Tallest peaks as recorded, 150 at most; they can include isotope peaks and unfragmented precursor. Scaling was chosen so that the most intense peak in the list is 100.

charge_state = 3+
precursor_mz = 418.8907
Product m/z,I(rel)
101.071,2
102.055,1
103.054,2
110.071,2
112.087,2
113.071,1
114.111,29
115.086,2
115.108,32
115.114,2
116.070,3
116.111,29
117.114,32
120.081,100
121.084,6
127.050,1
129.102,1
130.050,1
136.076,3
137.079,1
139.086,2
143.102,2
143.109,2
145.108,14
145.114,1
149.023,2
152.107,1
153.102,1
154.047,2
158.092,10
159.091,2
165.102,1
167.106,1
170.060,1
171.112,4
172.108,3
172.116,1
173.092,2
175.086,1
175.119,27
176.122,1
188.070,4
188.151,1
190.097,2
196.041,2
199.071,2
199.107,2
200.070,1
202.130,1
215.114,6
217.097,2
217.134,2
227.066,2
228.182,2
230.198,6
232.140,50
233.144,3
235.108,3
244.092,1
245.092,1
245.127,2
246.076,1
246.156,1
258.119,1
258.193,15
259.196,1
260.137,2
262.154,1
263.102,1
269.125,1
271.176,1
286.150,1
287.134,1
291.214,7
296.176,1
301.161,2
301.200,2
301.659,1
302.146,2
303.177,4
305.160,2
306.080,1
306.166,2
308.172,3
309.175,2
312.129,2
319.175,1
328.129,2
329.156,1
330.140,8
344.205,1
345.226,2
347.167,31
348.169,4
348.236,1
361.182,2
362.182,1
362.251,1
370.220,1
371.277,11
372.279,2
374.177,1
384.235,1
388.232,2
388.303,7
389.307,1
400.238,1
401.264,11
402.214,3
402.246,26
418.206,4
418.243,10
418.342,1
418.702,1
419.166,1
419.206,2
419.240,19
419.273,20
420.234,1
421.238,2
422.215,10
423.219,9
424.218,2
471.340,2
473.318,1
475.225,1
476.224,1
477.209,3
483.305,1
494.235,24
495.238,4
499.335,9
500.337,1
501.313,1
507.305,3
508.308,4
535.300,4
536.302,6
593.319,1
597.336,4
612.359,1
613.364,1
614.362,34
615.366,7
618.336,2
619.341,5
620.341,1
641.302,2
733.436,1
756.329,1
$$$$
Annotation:
175.119,y1
232.140,y2
347.167,y3
494.235,y4
641.302,y5
756.329,y6
258.193,b1
371.277,b2
499.335,b3
614.362,b4
158.092,y1-NH3
215.114,y2-NH3
329.156,y3-H2O
330.140,y3-NH3
476.224,y4-H2O
477.209,y4-NH3
597.336,b4-NH3
230.198,a1
471.340,a3
235.108,int. DF-CO
244.092,int. QD
263.102,int. DF
101.071,imm(Q)
112.087,imm(R-NH3)
120.081,imm(F)
145.108,cleaved tag
114.111,reporter
115.108,reporter
115.114,reporter
116.111,reporter
117.114,reporter
121.084,imm(F) isotope
176.122,y1 isotope
233.144,y2 isotope
259.196,b1 isotope
348.169,y3 isotope
372.279,b2 isotope
495.238,y4 isotope
500.337,b3 isotope
615.366,b4 isotope
Potential peptides:
- [+144.1021]-LLQDFFN[+0.9840]GR (0.99)
Mass error: -1.9 ppm | Order not shown by the fragments: none

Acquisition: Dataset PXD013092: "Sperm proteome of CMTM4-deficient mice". The origin of the sample is Mus musculus. Sample details: material: sperm; itraq mix: Cmtm4 knockout and wild type. Proteins were proteolysed with trypsin. The mass spectrometer used for acquisition was Q Exactive.